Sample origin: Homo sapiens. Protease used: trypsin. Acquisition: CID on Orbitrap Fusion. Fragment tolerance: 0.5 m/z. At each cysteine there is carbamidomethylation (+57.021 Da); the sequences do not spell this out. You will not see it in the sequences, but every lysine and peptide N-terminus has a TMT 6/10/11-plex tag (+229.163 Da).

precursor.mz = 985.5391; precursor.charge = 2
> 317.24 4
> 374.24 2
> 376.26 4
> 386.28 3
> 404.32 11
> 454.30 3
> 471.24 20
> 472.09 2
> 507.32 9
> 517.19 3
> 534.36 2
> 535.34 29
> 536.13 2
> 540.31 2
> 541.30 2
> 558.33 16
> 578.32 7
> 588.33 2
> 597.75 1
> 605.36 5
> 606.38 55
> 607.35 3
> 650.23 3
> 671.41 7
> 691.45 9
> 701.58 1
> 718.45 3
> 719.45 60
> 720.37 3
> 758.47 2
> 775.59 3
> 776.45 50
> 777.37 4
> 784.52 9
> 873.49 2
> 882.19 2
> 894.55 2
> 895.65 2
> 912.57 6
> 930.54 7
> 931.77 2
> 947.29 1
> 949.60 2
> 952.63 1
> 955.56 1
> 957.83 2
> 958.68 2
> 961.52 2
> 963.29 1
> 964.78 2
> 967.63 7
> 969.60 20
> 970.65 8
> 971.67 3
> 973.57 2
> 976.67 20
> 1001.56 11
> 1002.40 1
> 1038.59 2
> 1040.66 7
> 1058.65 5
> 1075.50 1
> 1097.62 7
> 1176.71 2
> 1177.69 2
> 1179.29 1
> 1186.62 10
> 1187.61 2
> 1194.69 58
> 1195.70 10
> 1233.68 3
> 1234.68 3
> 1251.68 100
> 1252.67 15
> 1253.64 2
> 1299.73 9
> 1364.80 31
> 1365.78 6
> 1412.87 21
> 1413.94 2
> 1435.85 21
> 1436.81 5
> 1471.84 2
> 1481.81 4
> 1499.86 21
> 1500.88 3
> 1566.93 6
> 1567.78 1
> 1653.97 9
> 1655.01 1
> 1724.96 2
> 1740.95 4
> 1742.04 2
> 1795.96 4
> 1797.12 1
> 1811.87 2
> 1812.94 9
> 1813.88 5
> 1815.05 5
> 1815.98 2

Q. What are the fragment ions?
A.
374.24 → y_4
471.24 → y_5 +P
558.33 → y_6 +S
671.41 → y_7 +L
784.52 → y_8 +L
969.60 → y_10 +GQ
1097.62 → y_12 +GA
1194.69 → y_13 +P
1251.68 → y_14 +G
1364.80 → y_15 +L
1435.85 → y_16 +A
718.45 → y_16²⁺
1566.93 → y_17 +M
404.32 → b_2 +SS
535.34 → b_3 +M
606.38 → b_4 +A
719.45 → b_5 +L
776.45 → b_6 +G
873.49 → b_7 +P
930.54 → b_8 +G
1001.56 → b_9 +A
1058.65 → b_10 +G
1186.62 → b_11 +Q
1299.73 → b_12 +L
1412.87 → b_13 +L
1499.86 → b_14 +S
1724.96 → b_17 +PGA
1795.96 → b_18 +A
454.30 → y_5-NH3
1176.71 → y_13-H2O
1233.68 → y_14-H2O
1234.68 → y_14-NH3
386.28 → b_2-H2O
517.19 → b_3-H2O
588.33 → b_4-H2O
758.47 → b_6-H2O
1481.81 → b_14-H2O
376.26 → a_2
507.32 → a_3
578.32 → a_4
691.45 → a_5
973.57 → a_9
1653.97 → b_16 or y_18
976.67 → precursor-H2O²⁺
472.09 → y_5+i
607.35 → b_4+i
720.37 → b_5+i
777.37 → b_6+i
970.65 → y_10+i
1002.40 → b_9+i
1187.61 → b_11+i
1195.70 → y_13+i
1252.67 → y_14+i
1365.78 → y_15+i
1413.94 → b_13+i
1436.81 → y_16+i
1500.88 → b_14+i
1567.78 → y_17+i
1797.12 → b_18+i

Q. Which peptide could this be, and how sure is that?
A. {"SSMALGPGAGQLLSPGAAR": 0.99}